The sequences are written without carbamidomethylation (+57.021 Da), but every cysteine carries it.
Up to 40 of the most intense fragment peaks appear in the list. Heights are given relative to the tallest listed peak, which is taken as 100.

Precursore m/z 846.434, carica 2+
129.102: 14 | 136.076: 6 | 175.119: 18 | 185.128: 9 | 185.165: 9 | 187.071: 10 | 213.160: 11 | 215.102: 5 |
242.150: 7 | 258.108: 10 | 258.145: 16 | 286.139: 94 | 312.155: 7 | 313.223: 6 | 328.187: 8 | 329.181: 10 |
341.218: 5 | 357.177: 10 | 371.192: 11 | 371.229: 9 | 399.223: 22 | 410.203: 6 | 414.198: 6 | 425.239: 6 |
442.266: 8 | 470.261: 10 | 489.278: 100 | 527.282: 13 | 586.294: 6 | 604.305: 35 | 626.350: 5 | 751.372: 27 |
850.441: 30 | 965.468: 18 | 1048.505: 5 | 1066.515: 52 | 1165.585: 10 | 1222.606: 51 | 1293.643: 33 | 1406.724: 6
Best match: ADVLAGVTDVFN[+0.9840]GKER, 98%
Theoretical neutral mass: 1690.8526 Da | Share of listed intensity explained: 89% | Cleavages seen: 12 of 15 | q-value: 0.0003 | Protein match: Peptidyl-prolyl cis-trans isomerase (fkpA, B6EPR0) | Protein positions: 85-100 | Species: Aliivibrio salmonicida | Neutral mass: 1690.853 Da | Stretches of unproven order: A1-D2, G13-E15
Assigned peaks: 175.119 = y1, 185.128 = internal-LA, 185.165 = internal-VL-CO, 187.071 = b2, 213.160 = internal-VL, 215.102 = internal-DV, 242.150 = internal-LAG, 258.145 = a3, 286.139 = b3, 328.187 = internal-DVL, 329.181 = internal-AGVT, 341.218 = internal-VLAG, 371.229 = a4, 399.223 = b4, 442.266 = a5, 470.261 = b5, 489.278 = y4, 527.282 = b6, 586.294 = y5-H2O, 604.305 = y5, 626.350 = b7, 751.372 = y6, 850.441 = y7, 965.468 = y8, 1048.505 = y9-H2O, 1066.515 = y9, 1165.585 = y10, 1222.606 = y11, 1293.643 = y12, 1406.724 = y13

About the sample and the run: The specimen is from Aliivibrio salmonicida LFI1238. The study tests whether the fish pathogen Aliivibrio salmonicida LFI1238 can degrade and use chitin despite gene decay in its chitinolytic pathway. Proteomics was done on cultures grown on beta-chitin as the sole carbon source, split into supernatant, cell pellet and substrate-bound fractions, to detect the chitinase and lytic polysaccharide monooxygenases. The sample: strain: LFI1238; medium: minimal medium with 1% beta-chitin as sole carbon source; time: mid-exponential phase. Protein digestion was performed with trypsin. Mass spectrometer: Q Exactive. Fragmentation method: HCD.